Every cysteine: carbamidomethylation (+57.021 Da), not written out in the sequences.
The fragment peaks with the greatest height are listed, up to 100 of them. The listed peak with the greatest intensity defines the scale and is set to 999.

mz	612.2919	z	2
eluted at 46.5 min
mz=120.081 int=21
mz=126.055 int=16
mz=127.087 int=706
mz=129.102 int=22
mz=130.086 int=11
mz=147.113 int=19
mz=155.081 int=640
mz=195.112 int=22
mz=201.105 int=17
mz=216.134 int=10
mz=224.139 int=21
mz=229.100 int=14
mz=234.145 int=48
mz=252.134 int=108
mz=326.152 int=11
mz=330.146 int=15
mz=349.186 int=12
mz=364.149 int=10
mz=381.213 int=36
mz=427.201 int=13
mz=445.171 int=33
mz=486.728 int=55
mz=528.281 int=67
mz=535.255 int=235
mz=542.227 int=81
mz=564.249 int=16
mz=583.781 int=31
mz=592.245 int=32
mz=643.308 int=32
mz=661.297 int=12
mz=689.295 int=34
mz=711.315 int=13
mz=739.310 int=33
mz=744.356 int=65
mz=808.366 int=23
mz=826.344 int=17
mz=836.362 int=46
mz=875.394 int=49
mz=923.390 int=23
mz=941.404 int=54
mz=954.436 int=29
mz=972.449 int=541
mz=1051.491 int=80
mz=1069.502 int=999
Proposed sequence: GPPPMTDFFSK - 99%
Formula: C57H82N12O16S | Error: +0.0 ppm | Protein: Oxidoreductase NAD-binding domain-containing protein 1 (OXNAD1, Q96HP4) | Organism: Homo sapiens | Order not shown by the fragments: none
Identified fragments: 120.08: immonium F | 127.09: a2 | 129.10: y1-H2O | 130.09: y1-NH3 | 147.11: y1 | 155.08: b2 | 195.11: int PP | 201.11: int PM-CO | 216.13: y2-H2O | 224.14: a3 | 229.10: int PM | 234.15: y2 | 252.13: b3 | 326.15: int PPM | 330.15: int PMT | 349.19: b4 | 364.15: int TDF | 381.21: y3 | 427.20: int PPMT | 486.73: y8^2 | 528.28: y4 | 535.26: y9^2 | 542.23: int PPMTD | 583.78: y10^2 | 592.25: int PMTDF | 643.31: y5 | 689.30: int PPMTDF | 739.31: int PMTDFF | 744.36: y6 | 875.39: y7 | 954.44: y8-H2O | 972.45: y8 | 1051.49: y9-H2O | 1069.50: y9

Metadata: Sampled organism(s): Homo sapiens. How were the ions fragmented? By HCD.